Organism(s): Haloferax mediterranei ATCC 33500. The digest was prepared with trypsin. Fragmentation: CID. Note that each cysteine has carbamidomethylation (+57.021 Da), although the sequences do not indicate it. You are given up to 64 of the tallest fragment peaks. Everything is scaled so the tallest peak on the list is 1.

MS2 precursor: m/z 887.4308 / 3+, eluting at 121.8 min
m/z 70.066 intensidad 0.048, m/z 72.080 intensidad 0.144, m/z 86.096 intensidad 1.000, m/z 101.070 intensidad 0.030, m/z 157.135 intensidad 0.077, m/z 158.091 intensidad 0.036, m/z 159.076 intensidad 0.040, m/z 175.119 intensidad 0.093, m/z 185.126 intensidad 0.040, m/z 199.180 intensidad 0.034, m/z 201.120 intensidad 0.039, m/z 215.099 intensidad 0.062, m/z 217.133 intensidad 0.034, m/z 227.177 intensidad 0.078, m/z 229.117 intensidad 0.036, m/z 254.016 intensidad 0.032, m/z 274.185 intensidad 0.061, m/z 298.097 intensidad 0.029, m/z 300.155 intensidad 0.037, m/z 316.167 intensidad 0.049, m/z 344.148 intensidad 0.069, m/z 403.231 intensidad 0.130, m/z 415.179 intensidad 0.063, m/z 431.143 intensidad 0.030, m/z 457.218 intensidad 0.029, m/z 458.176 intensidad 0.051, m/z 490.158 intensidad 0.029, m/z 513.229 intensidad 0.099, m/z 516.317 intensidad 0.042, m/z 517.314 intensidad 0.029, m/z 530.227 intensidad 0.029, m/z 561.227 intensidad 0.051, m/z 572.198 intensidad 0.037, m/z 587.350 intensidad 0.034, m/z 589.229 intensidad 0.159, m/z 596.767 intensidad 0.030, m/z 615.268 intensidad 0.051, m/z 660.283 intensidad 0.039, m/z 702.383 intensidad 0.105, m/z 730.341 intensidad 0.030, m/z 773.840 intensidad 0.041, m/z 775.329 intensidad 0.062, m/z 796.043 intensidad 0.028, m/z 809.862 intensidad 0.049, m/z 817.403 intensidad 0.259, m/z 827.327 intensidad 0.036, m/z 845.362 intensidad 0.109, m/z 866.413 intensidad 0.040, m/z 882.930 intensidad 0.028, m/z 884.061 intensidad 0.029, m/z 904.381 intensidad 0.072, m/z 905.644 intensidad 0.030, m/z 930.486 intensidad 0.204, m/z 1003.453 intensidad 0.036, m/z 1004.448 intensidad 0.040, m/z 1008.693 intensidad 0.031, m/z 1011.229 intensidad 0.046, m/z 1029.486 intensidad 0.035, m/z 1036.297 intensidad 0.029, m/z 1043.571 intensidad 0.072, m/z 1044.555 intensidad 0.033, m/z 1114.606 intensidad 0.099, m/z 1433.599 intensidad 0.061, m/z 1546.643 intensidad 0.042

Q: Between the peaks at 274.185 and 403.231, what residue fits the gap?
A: Gap: 129.046 | Match: glutamate (E) | Residue mass: 129.043

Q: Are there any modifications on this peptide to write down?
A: No, none to report.

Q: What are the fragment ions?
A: 175.12 -> y1; 274.19 -> y2; 403.23 -> y3; 516.32 -> y4; 587.35 -> y5; 702.38 -> y6; 817.40 -> y7; 930.49 -> y8; 1043.57 -> y9; 1114.61 -> y10; 215.10 -> b2; 344.15 -> b3; 589.23 -> b5; 904.38 -> b8; 1003.45 -> b9; 1433.60 -> b13; 1546.64 -> b14; 158.09 -> y1-NH3; 572.20 -> b5-NH3; 185.13 -> internal-IA; 199.18 -> internal-IL-CO; 227.18 -> internal-IL; 229.12 -> internal-VE; 300.16 -> internal-AVE; 316.17 -> internal-PFA; 415.18 -> internal-AVED; 431.14 -> internal-EDAD; 490.16 -> internal-DENM; 70.07 -> P immonium; 72.08 -> V immonium; 86.10 -> L/I immonium; 1004.45 -> b9 iso1

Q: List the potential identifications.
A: VDENMPFAVEDADIAILDDALEVR
Probability correct: 99%

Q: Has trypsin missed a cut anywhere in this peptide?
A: Missed cleavages: none.

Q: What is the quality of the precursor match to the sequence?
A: Calculation gives m/z 887.4302, hence an error of +0.7 ppm.

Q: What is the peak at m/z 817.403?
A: m/z 817.403 represents y7, namely the last 7 residues (DDALEVR), charge 1+.